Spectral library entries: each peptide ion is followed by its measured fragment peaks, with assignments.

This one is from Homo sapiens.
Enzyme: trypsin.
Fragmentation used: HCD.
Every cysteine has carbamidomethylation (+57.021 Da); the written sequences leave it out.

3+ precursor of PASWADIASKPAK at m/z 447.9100
120.081 (I=17.2)
129.103 (I=46.9) [y1-H2O]
130.066 (I=15.4)
130.087 (I=14.4) [y1-NH3]
136.076 (I=47.0)
141.102 (I=40.5) [a2]
147.113 (I=25.7) [y1]
149.024 (I=27.7)
159.092 (I=27.6) [immonium W]
169.097 (I=38.8) [b2]
175.119 (I=13.7)
201.124 (I=28.8) [y2-NH3]
207.113 (I=10.0)
216.134 (I=17.7) [internal SK]
218.150 (I=9.7) [y2]
246.124 (I=23.8) [internal SW-CO]
249.160 (I=24.3)
256.130 (I=24.1) [b3]
274.119 (I=27.1) [internal SW]
297.191 (I=14.8) [y3-H2O]
315.203 (I=100.0) [y3]
327.143 (I=10.3)
359.029 (I=13.0)
360.029 (I=17.4)
361.027 (I=76.8)
442.213 (I=9.8) [b4]
443.298 (I=11.7) [y4]
460.183 (I=13.3) [internal SWAD]
513.249 (I=11.5) [b5]
530.331 (I=42.6) [y5]
582.339 (I=21.8)
583.352 (I=10.7) [y6-H2O]
601.367 (I=77.7) [y6]
610.263 (I=13.6) [b6-H2O]
616.388 (I=13.4)
618.300 (I=10.7)
628.273 (I=75.1) [b6]
714.454 (I=16.3) [y7]
829.477 (I=17.6) [y8]
900.518 (I=21.5) [y9]
ID confidence: very high, 99%

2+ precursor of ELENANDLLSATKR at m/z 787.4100
101.071 (I=11.8)
102.055 (I=34.8) [a1]
110.072 (I=48.1)
120.081 (I=17.6)
129.066 (I=11.0)
129.102 (I=100.0)
130.086 (I=16.6)
136.076 (I=33.8)
147.113 (I=18.7)
155.081 (I=12.7)
158.092 (I=10.4) [y1-NH3]
175.119 (I=58.7) [y1]
186.087 (I=11.7) [internal NA]
197.128 (I=44.9)
199.071 (I=9.5)
201.123 (I=9.5) [internal LS]
212.103 (I=9.0)
213.087 (I=8.4)
215.139 (I=76.9) [a2]
225.123 (I=23.7) [b2-H2O]
226.082 (I=16.1) [internal EN-H2O]
226.119 (I=8.7)
230.114 (I=18.7)
243.134 (I=27.8) [b2]
244.093 (I=16.5) [internal EN]
258.108 (I=9.5)
303.213 (I=9.1) [y2]
354.168 (I=12.1) [b3-H2O]
404.262 (I=15.6) [y3]
475.297 (I=13.0) [y4]
539.244 (I=17.8) [b5-H2O]
562.331 (I=54.5) [y5]
675.415 (I=48.6) [y6]
903.523 (I=36.4) [y8]
1000.550 (I=10.6) [y9-NH3]
1017.570 (I=55.1) [y9]
1088.608 (I=22.3) [y10]
1202.653 (I=29.7) [y11]
1314.648 (I=8.8)
1331.704 (I=11.7) [y12]
ID confidence: very high, 99%

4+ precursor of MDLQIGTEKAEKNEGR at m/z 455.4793
101.071 (I=13.0) [immonium Q]
102.055 (I=19.6) [immonium E]
104.053 (I=16.3) [immonium M]
110.072 (I=37.3)
120.081 (I=100.0)
129.102 (I=98.8)
130.086 (I=10.9)
136.076 (I=19.5)
141.066 (I=9.7)
141.102 (I=34.8)
143.118 (I=22.1)
147.113 (I=13.2)
159.076 (I=11.7)
169.097 (I=43.1)
171.113 (I=9.4)
175.119 (I=52.1) [y1]
197.128 (I=9.8)
201.123 (I=23.3)
232.139 (I=21.7) [y2]
233.164 (I=37.0)
240.134 (I=14.6)
272.171 (I=9.4)
368.187 (I=10.5)
375.168 (I=12.6)
458.205 (I=12.7)
466.251 (I=14.3) [y8^2+]
467.732 (I=11.0)
475.223 (I=20.4) [y4]
486.201 (I=36.3)
503.250 (I=11.0)
600.798 (I=11.5) [y11-H2O^2+]
603.319 (I=14.5) [y5]
609.807 (I=19.6) [y11^2+]
633.332 (I=14.9)
732.362 (I=15.9) [y6]
748.354 (I=9.5)
803.400 (I=32.3) [y7]
835.387 (I=35.4)
934.460 (I=22.4)
1005.490 (I=14.7)
ID confidence: very high, 99%